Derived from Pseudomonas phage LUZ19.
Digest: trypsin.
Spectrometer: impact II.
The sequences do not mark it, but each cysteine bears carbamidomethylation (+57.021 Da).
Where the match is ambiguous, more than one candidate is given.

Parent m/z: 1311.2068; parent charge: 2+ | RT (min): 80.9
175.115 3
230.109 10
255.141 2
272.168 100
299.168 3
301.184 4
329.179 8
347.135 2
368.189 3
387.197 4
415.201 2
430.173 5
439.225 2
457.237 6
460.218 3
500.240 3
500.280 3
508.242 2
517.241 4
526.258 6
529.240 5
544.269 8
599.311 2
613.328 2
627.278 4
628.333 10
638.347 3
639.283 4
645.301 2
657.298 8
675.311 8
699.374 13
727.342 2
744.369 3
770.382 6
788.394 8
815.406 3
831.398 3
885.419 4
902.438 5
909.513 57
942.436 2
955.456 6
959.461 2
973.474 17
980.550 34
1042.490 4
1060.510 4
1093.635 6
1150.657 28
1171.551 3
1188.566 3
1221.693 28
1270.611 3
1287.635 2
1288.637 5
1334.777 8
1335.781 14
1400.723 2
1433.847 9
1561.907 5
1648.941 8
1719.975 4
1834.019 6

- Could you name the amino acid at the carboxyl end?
  The residue is arginine (R).

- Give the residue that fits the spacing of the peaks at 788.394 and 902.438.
  For a gap of 114.044, the match is asparagine (N), with residue mass 114.043.

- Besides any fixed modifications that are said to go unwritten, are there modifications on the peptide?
  No, none to report.

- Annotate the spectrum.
  230.109 -> b3 | 255.141 -> y2-NH3 | 272.168 -> y2 | 301.184 -> a4 | 329.179 -> b4 | 347.135 -> internal-QSM | 387.197 -> y3 | 439.225 -> b5-H2O | 457.237 -> b5 | 460.218 -> internal-QSML | 500.280 -> y4 | 526.258 -> b6-H2O | 544.269 -> b6 | 628.333 -> y5 | 638.347 -> internal-PIAQLD | 657.298 -> b7-H2O | 675.311 -> b7 | 699.374 -> y6 | 770.382 -> b8-H2O | 788.394 -> b8 | 885.419 -> b9-NH3 | 902.438 -> b9 | 909.513 -> y8 | 955.456 -> b10-H2O | 973.474 -> b10 | 980.550 -> y9 | 1042.490 -> b11-H2O | 1060.510 -> b11 | 1093.635 -> y10 | 1150.657 -> y11 | 1171.551 -> b12-NH3 | 1188.566 -> b12 | 1221.693 -> y12 | 1270.611 -> b13-NH3 | 1287.635 -> b13 | 1334.777 -> y13 | 1400.723 -> b14 | 1433.847 -> y14 | 1561.907 -> y15 | 1648.941 -> y16 | 1719.975 -> y17 | 1834.019 -> y18

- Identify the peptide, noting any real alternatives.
  * SAAVQSMLNASQVIAGLAPIAQLDPR (99%)

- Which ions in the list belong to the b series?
  b3, b4, b5, b6, b7, b8, b9, b10, b11, b12, b13 and b14.

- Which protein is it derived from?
  Head-tail connector protein (gp30, A9J7B4), residues 422 to 447.